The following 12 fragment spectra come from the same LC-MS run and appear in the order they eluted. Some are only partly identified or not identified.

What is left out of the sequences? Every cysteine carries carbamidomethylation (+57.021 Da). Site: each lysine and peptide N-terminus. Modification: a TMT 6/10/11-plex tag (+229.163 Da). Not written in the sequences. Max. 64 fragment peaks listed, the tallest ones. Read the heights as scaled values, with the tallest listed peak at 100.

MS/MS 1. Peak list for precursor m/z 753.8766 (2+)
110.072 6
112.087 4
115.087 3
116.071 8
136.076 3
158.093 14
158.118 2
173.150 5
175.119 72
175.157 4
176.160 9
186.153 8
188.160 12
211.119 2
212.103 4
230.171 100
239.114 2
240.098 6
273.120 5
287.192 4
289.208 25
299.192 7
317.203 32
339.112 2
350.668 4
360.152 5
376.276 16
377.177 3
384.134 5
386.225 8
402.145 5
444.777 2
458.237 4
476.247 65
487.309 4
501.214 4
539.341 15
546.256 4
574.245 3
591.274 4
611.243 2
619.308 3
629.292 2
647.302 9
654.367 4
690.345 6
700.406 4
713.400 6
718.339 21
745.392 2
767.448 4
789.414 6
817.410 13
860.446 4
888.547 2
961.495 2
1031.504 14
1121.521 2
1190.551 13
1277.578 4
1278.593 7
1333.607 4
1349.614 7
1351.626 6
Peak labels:
* 175.119 = y1
* 377.177 = y3
* 476.247 = y4
* 591.274 = y5
* 690.345 = y6
* 789.414 = y7
* 860.446 = y8
* 961.495 = y9
* 1121.521 = y10
* 1190.551 = y11
* 317.203 = b1
* 386.225 = b2
* 546.256 = b3
* 647.302 = b4
* 718.339 = b5
* 817.410 = b6
* 1031.504 = b8
* 158.093 = y1-NH3
* 273.120 = y2-NH3
* 360.152 = y3-NH3
* 458.237 = y4-H2O
* 574.245 = y5-NH3
* 629.292 = b4-H2O
* 289.208 = a1
* 619.308 = a4
* 402.145 = internal S(-18.01)CTA
* 112.087 = R-NH3 immonium
* 230.171 = whole tag
Rank 1: SS(-18.01)CTAVVDVSDR
Reliability: 90%
Elemental formula: C58[13C]4H104N17[15N]O23S; Precursor error: +2.6 ppm; From protein: Titin (Ttn, A2ASS6); Location: 6673-6684

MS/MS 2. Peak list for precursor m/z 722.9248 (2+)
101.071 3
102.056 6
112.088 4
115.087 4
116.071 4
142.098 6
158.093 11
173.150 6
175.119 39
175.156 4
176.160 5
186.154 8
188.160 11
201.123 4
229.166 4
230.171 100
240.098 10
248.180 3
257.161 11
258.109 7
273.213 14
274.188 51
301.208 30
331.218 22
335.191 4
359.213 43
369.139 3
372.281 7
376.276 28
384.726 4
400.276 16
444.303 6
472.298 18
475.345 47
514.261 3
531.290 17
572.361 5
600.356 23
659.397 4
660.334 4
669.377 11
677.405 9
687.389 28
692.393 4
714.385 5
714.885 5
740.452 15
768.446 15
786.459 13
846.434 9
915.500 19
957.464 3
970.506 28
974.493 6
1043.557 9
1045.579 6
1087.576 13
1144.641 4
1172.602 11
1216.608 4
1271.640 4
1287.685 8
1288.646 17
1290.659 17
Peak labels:
* 376.276 = y1
* 475.345 = y2
* 572.361 = y3
* 659.397 = y4
* 1045.579 = y8
* 1144.641 = y9
* 301.208 = b1
* 400.276 = b2
* 687.389 = b5
* 786.459 = b6
* 970.506 = b8
* 740.452 = y5-H2O
* 669.377 = b5-H2O
* 768.446 = b6-H2O
* 273.213 = a1
* 372.281 = a2
* 230.171 = whole tag
Rank 1: AVTDAVSD(-18.01)VK
Reliability: 45%
Not ruled out: AVTD(-18.01)AVSDVK (35%); AVT(-18.01)DAVSDVK (5%)
Positional isomers that this scan does not fully resolve.
From protein: Nebulin (Neb, A0A571BF58); Location: 6050-6059

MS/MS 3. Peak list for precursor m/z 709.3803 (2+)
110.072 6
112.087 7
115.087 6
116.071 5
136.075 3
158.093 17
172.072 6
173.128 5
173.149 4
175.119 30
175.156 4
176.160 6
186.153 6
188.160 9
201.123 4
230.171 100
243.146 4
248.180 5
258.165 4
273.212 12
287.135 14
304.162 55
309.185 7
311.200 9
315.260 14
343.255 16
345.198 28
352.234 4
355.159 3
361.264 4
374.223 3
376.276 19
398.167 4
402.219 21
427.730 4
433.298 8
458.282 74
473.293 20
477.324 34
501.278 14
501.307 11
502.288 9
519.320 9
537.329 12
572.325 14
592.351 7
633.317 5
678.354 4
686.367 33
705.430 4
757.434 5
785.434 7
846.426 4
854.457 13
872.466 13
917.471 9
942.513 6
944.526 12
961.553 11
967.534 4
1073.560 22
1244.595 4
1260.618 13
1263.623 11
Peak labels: nothing assigned
Rank 1: unknown

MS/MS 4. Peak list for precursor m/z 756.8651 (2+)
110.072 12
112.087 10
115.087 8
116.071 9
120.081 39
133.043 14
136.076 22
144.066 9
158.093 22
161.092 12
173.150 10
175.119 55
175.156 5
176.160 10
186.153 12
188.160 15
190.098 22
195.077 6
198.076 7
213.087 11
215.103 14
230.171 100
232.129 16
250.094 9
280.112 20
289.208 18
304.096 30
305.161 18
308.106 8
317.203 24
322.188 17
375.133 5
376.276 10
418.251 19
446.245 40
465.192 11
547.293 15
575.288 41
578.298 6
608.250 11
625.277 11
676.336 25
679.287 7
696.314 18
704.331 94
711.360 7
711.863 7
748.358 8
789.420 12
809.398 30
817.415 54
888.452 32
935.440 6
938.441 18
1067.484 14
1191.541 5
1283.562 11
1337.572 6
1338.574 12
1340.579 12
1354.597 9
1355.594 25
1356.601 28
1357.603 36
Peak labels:
* 175.119 = y1
* 322.188 = y2
* 625.277 = y4
* 696.314 = y5
* 809.398 = y6
* 938.441 = y7
* 1067.484 = y8
* 317.203 = b1
* 446.245 = b2
* 575.288 = b3
* 704.331 = b4
* 817.415 = b5
* 888.452 = b6
* 1191.541 = b8
* 158.093 = y1-NH3
* 305.161 = y2-NH3
* 465.192 = y3-NH3
* 608.250 = y4-NH3
* 679.287 = y5-NH3
* 289.208 = a1
* 418.251 = a2
* 547.293 = a3
* 676.336 = a4
* 789.420 = a5
* 748.358 = p-NH3++
* 215.103 = internal AE(+14.02)
* 280.112 = internal CF-CO
* 304.096 = internal E(+14.02)C
* 308.106 = internal CF
* 375.133 = internal AE(+14.02)C
* 112.087 = R-NH3 immonium
* 120.081 = F immonium
* 133.043 = C(cam) immonium
* 230.171 = whole tag
Rank 1: SEEELAE(+14.02)CFR
Reliability: 90%
Elemental formula: C61[13C]4H102N15[15N]O23S; Precursor error: +1.8 ppm; From protein: Troponin C, skeletal muscle (Tnnc2, P20801); Location: 92-101

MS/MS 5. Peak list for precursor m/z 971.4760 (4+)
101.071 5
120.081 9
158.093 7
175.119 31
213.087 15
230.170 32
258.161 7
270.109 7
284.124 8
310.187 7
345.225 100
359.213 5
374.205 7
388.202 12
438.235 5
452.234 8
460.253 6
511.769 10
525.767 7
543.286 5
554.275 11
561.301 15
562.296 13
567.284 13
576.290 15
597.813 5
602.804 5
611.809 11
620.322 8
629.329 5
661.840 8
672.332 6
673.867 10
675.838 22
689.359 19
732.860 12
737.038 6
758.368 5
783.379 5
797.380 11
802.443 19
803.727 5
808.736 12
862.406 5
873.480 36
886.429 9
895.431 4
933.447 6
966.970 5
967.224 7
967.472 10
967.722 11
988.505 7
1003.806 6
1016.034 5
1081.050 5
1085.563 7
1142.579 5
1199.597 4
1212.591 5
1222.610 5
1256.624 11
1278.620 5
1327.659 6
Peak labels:
* 175.119 = y1
* 345.225 = y3
* 460.253 = y4
* 561.301 = y5
* 689.359 = y6
* 802.443 = y7
* 873.480 = y8
* 988.505 = y9
* 1085.563 = y10
* 543.286 = y10++
* 1142.579 = y11
* 1199.597 = y12
* 1256.624 = y13
* 1327.659 = y14
* 758.368 = y16++
* 1016.034 = y19++
* 359.213 = b1
* 258.161 = b2++
* 388.202 = b4++
* 452.234 = b5++
* 525.767 = b6++
* 576.290 = b7++
* 1222.610 = b8
* 611.809 = b8++
* 675.838 = b9++
* 732.860 = b10++
* 797.380 = b11++
* 737.038 = b14+++
* 1212.591 = b17++
* 808.736 = b17+++
* 1003.806 = b24+++
* 158.093 = y1-NH3
* 672.332 = y6-NH3
* 629.329 = b3-NH3
* 886.429 = b5-NH3
* 567.284 = b7-H2O++
* 602.804 = b8-H2O++
* 966.970 = p-NH3++++
* 213.087 = internal PD
* 270.109 = internal GPD
* 284.124 = internal PDA
* 101.071 = Q immonium
* 120.081 = F immonium
* 230.170 = whole tag
* 967.224 = p-NH3++++ isotope
* 967.472 = p-NH3++++ 2nd isotope
* 967.722 = p-NH3++++ 3rd isotope
Rank 1: ERMEQFTAQNEEEKTGGMAGGGPDALQTDGLR picked at isotope +1
Reliability: 99%
Elemental formula: C155[13C]8H263N45[15N]2O58S2; From protein: Synaptopodin-2 (Synpo2, Q91YE8); Location: 493-524

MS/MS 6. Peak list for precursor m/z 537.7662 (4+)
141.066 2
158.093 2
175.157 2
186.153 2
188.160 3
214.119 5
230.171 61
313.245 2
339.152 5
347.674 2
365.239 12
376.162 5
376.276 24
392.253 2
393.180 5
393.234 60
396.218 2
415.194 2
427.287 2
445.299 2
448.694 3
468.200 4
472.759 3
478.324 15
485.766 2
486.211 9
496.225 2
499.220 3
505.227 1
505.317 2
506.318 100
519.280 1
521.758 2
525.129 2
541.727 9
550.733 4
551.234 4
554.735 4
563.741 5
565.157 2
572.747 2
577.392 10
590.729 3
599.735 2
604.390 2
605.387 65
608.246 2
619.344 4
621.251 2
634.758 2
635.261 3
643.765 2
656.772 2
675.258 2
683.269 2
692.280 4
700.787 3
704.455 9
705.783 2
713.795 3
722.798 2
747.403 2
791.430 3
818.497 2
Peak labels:
* 376.276 = y1
* 791.430 = y5
* 396.218 = y5++
* 572.747 = y8++
* 722.798 = y11++
* 393.234 = b1
* 506.318 = b2
* 605.387 = b3
* 704.455 = b4
* 818.497 = b5
* 519.280 = y2-NH3
* 619.344 = y3-H2O
* 563.741 = y8-H2O++
* 621.251 = y9-H2O++
* 656.772 = y10-H2O++
* 713.795 = y11-H2O++
* 365.239 = a1
* 478.324 = a2
* 577.392 = a3
* 214.119 = internal VN
* 230.171 = whole tag
Rank 1: YLVVNADEGEPGTCK with a calcium ion in place of two protons (+37.947 Da); the site is not settled
Reliability: 90%
From protein: NADH dehydrogenase [ubiquinone] flavoprotein 1, mitochondrial (Ndufv1, Q91YT0); Location: 112-126

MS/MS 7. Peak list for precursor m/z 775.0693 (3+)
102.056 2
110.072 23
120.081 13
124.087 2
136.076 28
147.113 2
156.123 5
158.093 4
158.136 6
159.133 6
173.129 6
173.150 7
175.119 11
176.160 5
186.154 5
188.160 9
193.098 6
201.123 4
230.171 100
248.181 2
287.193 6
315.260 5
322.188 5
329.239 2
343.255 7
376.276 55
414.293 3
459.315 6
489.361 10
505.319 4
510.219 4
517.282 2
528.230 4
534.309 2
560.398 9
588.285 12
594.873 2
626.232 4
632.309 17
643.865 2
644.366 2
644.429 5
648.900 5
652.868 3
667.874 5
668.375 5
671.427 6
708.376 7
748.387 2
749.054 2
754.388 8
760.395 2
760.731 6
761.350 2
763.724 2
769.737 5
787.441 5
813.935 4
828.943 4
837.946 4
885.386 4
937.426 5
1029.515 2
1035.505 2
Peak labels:
* 376.276 = y1
* 489.361 = y2
* 560.398 = y3
* 667.874 = y7++
* 287.193 = b1
* 517.282 = b3
* 632.309 = b4
* 761.350 = b5
* 102.056 = E immonium
* 136.076 = Y immonium
* 230.171 = whole tag
* 668.375 = y7++ isotope
Rank 1: GTEDELDKYSEALK and a calcium ion in place of two protons (+37.947 Da), position not fixed by the fragments
Reliability: 90%

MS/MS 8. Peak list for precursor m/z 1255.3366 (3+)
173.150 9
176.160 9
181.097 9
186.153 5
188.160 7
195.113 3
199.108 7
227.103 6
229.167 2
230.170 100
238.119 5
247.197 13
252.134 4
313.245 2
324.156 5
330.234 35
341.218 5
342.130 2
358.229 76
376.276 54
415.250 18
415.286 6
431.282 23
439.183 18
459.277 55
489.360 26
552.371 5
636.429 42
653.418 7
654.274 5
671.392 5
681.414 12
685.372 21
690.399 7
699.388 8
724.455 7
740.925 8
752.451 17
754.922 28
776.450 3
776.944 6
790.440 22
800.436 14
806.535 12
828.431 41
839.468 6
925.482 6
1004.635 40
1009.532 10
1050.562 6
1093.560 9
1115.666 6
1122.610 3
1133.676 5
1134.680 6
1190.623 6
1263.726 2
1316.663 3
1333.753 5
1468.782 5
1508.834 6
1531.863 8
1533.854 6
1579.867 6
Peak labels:
* 376.276 = y1
* 489.360 = y2
* 636.429 = y3
* 806.535 = y5
* 1004.635 = y7
* 1133.676 = y8
* 1333.753 = y10
* 1531.863 = y12
* 1468.782 = y23++
* 358.229 = b1
* 459.277 = b2
* 685.372 = b4
* 828.431 = b5
* 925.482 = b6
* 690.399 = b8++
* 1508.834 = b9
* 754.922 = b9++
* 1579.867 = b10
* 790.440 = b10++
* 1009.532 = b14++
* 1115.666 = y8-H2O
* 330.234 = a1
* 431.282 = a2
* 800.436 = a5
* 181.097 = internal TP-H2O
* 195.113 = internal PP
* 199.108 = internal TP
* 227.103 = internal PE
* 324.156 = internal PPE
* 342.130 = internal PED
* 439.183 = internal PPED
* 552.371 = internal PPK
* 654.274 = internal PPEDQS
* 681.414 = internal PPKE
* 752.451 = internal PPKEA
* 230.170 = whole tag
* 1134.680 = y8 isotope
Rank 1: QTPEE(+14.02)PPKEAPPEDQSPTAEEPTGIFLK
Reliability: 65%
Not ruled out: QTPE(+14.02)EPPKEAPPEDQSPTAEEPTGIFLK (20%)
Positional isomers that this scan does not fully resolve.
From protein: Myosin-binding protein C, fast-type (Mybpc2, Q5XKE0); Location: 25-52

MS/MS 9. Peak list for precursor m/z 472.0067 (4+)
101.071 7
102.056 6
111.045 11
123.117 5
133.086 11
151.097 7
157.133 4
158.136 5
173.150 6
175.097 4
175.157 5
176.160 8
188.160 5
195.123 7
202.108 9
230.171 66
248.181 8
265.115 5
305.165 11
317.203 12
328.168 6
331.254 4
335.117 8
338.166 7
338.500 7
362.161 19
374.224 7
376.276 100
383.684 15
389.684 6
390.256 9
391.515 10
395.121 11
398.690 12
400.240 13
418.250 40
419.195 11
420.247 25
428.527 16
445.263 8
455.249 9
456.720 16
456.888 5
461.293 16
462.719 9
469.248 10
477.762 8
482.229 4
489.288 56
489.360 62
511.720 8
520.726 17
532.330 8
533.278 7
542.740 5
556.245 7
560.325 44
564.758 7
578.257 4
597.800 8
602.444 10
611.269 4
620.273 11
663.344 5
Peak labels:
* 376.276 = y1
* 489.360 = y2
* 602.444 = y3
* 477.762 = y6++
* 663.344 = y9++
* 317.203 = b1
* 418.250 = b2
* 489.288 = b3
* 560.325 = b4
* 469.248 = y6-NH3++
* 533.278 = y7-H2O++
* 597.800 = y8-H2O++
* 400.240 = b2-H2O
* 390.256 = a2
* 461.293 = a3
* 532.330 = a4
* 101.071 = Q immonium
* 102.056 = E immonium
* 230.171 = whole tag
Rank 1: STAALEEDAQILK and a calcium ion in place of two protons (+37.947 Da), position not fixed by the fragments
Reliability: 90%

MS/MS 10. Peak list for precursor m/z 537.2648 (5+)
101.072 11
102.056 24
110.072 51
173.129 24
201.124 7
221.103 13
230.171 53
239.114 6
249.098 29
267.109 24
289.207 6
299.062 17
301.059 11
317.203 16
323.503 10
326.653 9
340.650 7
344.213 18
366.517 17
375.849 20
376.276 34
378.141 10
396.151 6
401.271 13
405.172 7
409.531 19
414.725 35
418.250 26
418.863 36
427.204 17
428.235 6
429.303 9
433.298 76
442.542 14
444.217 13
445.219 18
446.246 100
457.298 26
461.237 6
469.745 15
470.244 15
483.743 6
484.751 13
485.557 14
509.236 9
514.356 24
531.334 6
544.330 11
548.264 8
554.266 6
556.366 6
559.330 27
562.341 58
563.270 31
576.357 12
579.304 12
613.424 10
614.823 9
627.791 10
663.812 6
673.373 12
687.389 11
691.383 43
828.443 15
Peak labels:
* 376.276 = y1
* 433.298 = y2
* 562.341 = y3
* 691.383 = y4
* 828.443 = y5
* 414.725 = y5++
* 579.304 = y8++
* 614.823 = y9++
* 317.203 = b1
* 446.246 = b2
* 559.330 = b3
* 687.389 = b4
* 544.330 = y3-H2O
* 673.373 = y4-H2O
* 470.244 = y6-H2O++
* 428.235 = b2-H2O
* 289.207 = a1
* 418.250 = a2
* 531.334 = a3
* 173.129 = internal SL-CO
* 201.124 = internal SL
* 239.114 = internal EH-CO
* 249.098 = internal EH-H2O
* 267.109 = internal EH
* 378.141 = internal EHE-H2O
* 396.151 = internal EHE
* 509.236 = internal LEHE
* 101.072 = Q immonium
* 102.056 = E immonium
* 110.072 = H immonium
* 230.171 = whole tag
Rank 1: SELQASLEEAEASLEHEEGK with a potassium ion in place of a proton (+37.956 Da) (unlocalised)
Reliability: 90%
From protein: Myosin-4 (Myh4, Q5SX39); Location: 1542-1561

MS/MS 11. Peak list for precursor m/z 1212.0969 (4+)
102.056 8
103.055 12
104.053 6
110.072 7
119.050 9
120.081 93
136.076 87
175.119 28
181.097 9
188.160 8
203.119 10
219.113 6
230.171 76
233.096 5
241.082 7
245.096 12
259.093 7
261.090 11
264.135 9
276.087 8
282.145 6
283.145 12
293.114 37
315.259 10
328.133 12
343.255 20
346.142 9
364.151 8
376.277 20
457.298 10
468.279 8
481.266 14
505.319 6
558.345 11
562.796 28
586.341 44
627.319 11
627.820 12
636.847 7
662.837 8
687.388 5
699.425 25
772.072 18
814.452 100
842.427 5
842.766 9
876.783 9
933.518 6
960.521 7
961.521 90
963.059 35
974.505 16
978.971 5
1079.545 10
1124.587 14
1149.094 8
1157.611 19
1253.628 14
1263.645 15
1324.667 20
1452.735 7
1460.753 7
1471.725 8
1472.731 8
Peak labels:
* 175.119 = y1
* 468.279 = y3
* 978.971 = y16++
* 1157.611 = y17++
* 772.072 = y17+++
* 1263.645 = y19++
* 842.766 = y19+++
* 343.255 = b1
* 457.298 = b2
* 586.341 = b3
* 699.425 = b4
* 814.452 = b5
* 961.521 = b6
* 1124.587 = b7
* 1253.628 = b8
* 1324.667 = b9
* 1471.725 = b10
* 1149.094 = y17-NH3++
* 315.259 = a1
* 558.345 = a3
* 219.113 = internal AF
* 233.096 = internal ME-CO
* 241.082 = internal EE-H2O
* 245.096 = internal PM(+15.99)
* 259.093 = internal EE
* 261.090 = internal ME
* 293.114 = internal YE
* 328.133 = internal PM(+15.99)T-H2O
* 346.142 = internal PM(+15.99)T
* 364.151 = internal YEA
* 102.056 = E immonium
* 104.053 = M immonium
* 110.072 = H immonium
* 120.081 = F immonium
* 136.076 = Y immonium
* 230.171 = whole tag
* 1472.731 = b10 isotope
Rank 1: LNEIDFYEAFMEEPM(+15.99)TIPDKPNSEEEIVSFVEEHRR picked at isotope +1
Reliability: 45%
Not ruled out: LNEIDFYEAFM(+15.99)EEPMTIPDKPNSEEEIVSFVEEHRR picked at isotope +1 (40%)
Positional isomers that this scan does not fully resolve.
From protein: Calsequestrin-1 (Casq1, O09165); Location: 226-261

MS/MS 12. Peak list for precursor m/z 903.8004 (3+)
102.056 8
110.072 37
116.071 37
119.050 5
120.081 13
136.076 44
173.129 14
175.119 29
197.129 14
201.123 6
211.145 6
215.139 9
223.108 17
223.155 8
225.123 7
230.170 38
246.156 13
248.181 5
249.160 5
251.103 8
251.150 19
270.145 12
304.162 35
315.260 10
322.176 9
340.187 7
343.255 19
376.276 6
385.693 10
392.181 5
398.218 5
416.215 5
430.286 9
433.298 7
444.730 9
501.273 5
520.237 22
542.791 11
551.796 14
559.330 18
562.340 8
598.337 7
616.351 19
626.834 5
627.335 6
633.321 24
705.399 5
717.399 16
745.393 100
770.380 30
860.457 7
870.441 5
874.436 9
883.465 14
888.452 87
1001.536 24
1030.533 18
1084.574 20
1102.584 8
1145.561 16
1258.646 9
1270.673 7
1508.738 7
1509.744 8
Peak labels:
* 175.119 = y1
* 304.162 = y2
* 520.237 = y4
* 633.321 = y5
* 770.380 = y6
* 385.693 = y6++
* 883.465 = y7
* 1030.533 = y8
* 1145.561 = y9
* 1258.646 = y10
* 1508.738 = y12
* 343.255 = b1
* 430.286 = b2
* 559.330 = b3
* 616.351 = b4
* 745.393 = b5
* 888.452 = b6
* 1001.536 = b7
* 1102.584 = b8
* 598.337 = b4-H2O
* 870.441 = b6-H2O
* 1084.574 = b8-H2O
* 1270.673 = b10-H2O
* 315.260 = a1
* 717.399 = a5
* 860.457 = a6
* 173.129 = internal TV-CO
* 197.129 = internal LT-H2O
* 201.123 = internal TV
* 215.139 = internal LT
* 223.108 = internal SY-CO
* 223.155 = internal LH-CO
* 251.103 = internal SY
* 251.150 = internal LH
* 392.181 = internal YID
* 398.218 = internal FLH
* 102.056 = E immonium
* 110.072 = H immonium
* 120.081 = F immonium
* 136.076 = Y immonium
* 230.170 = whole tag
* 1509.744 = y12 isotope
Rank 1: ISEGEE(+14.02)LTVSYIDFLHLSEER
Reliability: 90%
Elemental formula: C118[13C]4H190N27[15N]O41; Precursor error: +1.7 ppm; From protein: Histone-lysine N-methyltransferase Smyd1 (Smyd1, P97443); Location: 242-262

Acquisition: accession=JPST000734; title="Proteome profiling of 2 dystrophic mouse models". Species of origin: Mus musculus. Experimental condition: strain: C57BL/6 background; material: tibialis anterior muscle; health: mixed: healthy and Duchenne muscular dystrophy models; multiplexed genotypes: wild type, mdx, mdx52 (3 mice each); fraction: IEF fraction 29. The digestion used trypsin. Fragmentation was carried out by HCD, with Q Exactive as the instrument.